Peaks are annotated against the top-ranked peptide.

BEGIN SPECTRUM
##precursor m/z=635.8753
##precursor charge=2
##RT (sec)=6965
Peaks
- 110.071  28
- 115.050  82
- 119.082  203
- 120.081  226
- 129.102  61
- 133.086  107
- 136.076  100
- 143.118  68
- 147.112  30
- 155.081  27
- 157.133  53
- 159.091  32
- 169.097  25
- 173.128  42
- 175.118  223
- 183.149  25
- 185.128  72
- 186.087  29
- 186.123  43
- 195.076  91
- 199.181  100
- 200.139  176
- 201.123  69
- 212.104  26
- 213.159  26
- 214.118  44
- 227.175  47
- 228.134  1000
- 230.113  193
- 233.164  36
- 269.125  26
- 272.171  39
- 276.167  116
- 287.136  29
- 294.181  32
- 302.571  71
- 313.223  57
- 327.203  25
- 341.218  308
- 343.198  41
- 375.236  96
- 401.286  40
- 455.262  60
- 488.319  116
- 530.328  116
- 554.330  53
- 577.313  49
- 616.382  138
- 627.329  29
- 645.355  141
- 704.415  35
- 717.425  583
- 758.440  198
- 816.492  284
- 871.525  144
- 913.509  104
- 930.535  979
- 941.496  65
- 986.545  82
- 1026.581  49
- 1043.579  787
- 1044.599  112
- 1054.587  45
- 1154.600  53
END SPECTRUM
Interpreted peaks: 175.118 -> y1 +R; 276.167 -> y2 +T; 375.236 -> y3 +V; 488.319 -> y4 +I; 616.382 -> y5 +Q; 717.425 -> y6 +T; 816.492 -> y7 +V; 930.535 -> y8 +N; 115.050 -> b1 +(+43.01)-A; 228.134 -> b2 +L; 341.218 -> b3 +I; 455.262 -> b4 +N; 554.330 -> b5 +V; 913.509 -> y8-NH3; 200.139 -> a2; 313.223 -> a3; 173.128 -> int(VT-CO); 186.123 -> int(NV-CO); 199.181 -> int(LI-CO); 201.123 -> int(VT); 212.104 -> int(TQ-H2O); 213.159 -> int(IV); 214.118 -> int(NV); 227.175 -> int(LI); 230.113 -> int(TQ); 327.203 -> int(INV); 343.198 -> int(TQI)
Possible identities:
1) (+43.01)-ALINVTQIVTR, probability 90%
Modifications: carbamylation on the N-terminus | Calculated monoisotopic mass: 1269.7405 Da | Error: -3.5 ppm | Backbone bonds with an ion: 10 of 10 | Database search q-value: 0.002 | Protein match: Death domain-containing protein (GEV33_011212, A0A8J6L931) | Protein positions: 110-120 | Protein's organism: Tenebrio molitor | Neutral mass: 1269.736 Da | Stretches of unproven order: none

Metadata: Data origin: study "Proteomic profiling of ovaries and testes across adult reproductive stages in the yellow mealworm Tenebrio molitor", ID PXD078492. Organism: Tenebrio molitor. Conditions of this sample: material: ovary; time: 1 days post-eclosion. The peptides come from proteins digested with trypsin. Instrument used: Q Exactive HF. Fragmentation used: HCD.